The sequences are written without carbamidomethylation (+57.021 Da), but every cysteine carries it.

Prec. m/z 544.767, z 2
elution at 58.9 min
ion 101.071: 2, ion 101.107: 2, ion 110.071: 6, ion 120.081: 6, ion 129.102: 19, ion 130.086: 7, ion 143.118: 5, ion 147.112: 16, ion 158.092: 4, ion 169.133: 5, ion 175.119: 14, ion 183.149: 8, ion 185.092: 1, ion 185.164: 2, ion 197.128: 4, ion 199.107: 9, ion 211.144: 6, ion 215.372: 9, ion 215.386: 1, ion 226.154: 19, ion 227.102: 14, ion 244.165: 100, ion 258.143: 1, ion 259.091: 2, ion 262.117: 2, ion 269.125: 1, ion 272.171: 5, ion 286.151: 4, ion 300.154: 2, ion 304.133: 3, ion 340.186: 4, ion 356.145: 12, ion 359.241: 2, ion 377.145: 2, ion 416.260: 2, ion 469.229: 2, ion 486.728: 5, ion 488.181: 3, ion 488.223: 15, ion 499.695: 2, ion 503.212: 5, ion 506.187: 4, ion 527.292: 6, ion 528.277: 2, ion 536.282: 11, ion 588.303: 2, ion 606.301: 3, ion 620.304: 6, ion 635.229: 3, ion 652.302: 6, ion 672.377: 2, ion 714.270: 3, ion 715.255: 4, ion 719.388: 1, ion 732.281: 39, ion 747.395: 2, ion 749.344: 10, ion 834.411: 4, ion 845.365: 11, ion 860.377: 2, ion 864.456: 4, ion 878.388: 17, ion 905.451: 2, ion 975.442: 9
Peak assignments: no ion series assigned
Interpretation: none found
Observed mass: 1087.519 Da

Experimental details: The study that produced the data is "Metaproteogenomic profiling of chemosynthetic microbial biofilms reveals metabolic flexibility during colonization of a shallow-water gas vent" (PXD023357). Metaproteogenomic study of filamentous chemosynthetic microbial biofilms at a shallow-water CO2/H2S gas vent, comparing a young biofilm (grown 4 days on glass slides) with an established filament community on rocks. One sample of each stage was analysed by label-free metaproteomics, with metagenomes used for protein identification. Sample details: organism: microbial mat metagenome (Epsilon- and Gammaproteobacteria); material: filamentous microbial biofilm; setting: shallow-water marine gas vent, about 3 m depth; extract: total protein, Laemmli buffer and urea, in-gel trypsin digest; method: label-free nanoLC-MS/MS, C18, Q Exactive HF, data-dependent acquisition. The sample was digested using trypsin.